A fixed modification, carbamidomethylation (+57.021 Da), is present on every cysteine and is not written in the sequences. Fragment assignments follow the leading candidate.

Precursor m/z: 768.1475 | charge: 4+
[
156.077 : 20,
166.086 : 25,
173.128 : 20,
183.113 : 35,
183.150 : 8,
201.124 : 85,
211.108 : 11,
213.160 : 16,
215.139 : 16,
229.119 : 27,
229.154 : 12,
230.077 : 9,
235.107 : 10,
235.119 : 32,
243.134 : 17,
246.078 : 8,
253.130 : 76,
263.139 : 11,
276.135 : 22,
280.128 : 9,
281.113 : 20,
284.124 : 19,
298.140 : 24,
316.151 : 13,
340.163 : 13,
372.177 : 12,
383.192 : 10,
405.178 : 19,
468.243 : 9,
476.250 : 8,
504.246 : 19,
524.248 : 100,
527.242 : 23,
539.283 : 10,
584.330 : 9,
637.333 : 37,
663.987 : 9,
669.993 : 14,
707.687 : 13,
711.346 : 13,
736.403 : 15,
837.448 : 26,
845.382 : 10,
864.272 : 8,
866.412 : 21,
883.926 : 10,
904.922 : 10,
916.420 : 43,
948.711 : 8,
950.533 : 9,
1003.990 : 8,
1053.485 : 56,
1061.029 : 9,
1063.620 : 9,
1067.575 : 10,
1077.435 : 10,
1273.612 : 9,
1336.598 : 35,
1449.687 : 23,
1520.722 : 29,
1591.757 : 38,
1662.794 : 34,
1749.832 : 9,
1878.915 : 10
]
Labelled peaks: 156.077 is y1 +H | 253.130 is y2 +P | 340.163 is y3 +S | 524.248 is y5 +PS | 637.333 is y6 +L | 736.403 is y7 +V | 837.448 is y8 +T | 950.533 is y9 +I | 1063.620 is y10 +I | 845.382 is b8 | 916.420 is b9 +A | 1053.485 is b10 +H | 527.242 is b10^2 | 1336.598 is b13 +PAD | 1449.687 is b14 +I | 1520.722 is b15 +A | 1591.757 is b16 +A | 1662.794 is b17 +A | 1749.832 is b18 +S | 1003.990 is b20^2 +KE | 235.119 is y2-H2O | 183.113 is b2-NH3 | 866.412 is b18-H2O^2 | 173.128 is internal TV-CO | 201.124 is internal TV | 211.108 is internal EV-H2O | 213.160 is internal VL | 215.139 is internal IT | 229.119 is internal EV | 243.134 is internal EI | 284.124 is internal PAD | 468.243 is internal PADIA | 539.283 is internal PADIAA
Peptide call: KAEGCEVAAHPADIAAASKEIITVLPSSPH
Conf.: 99%
Alternatives: n/a
Mods: only the fixed ones
Elemental formula: C133H217N37O44S
Monoisotopic mass: 3068.5601 Da
Precursor error: +0.3 ppm
Explained intensity: 71%
Bonds covered: 18 of 29
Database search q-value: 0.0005
Taxon: Caenorhabditis elegans
Neutral mass: 3068.561 Da
Residues whose order the peaks leave open: K1-A8, P11-D13, K19-E20, P26-S27

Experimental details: The sample comes from Caenorhabditis elegans. Sample details: strain: syp-4::ha(ie29); gfp::cosa-1(meIs8); genotype: HA-tagged SYP-4, GFP-tagged COSA-1; material: meiotic nuclei from germline; time: young adult (48 hours after L1); medium: peptone-enriched nematode growth medium with E. coli OP50; treatment: bait: anti-HA antibody (SYP-4::HA); extract: anti-HA immunoprecipitation, in-gel digestion. Enzyme used for proteolysis: chymotrypsin.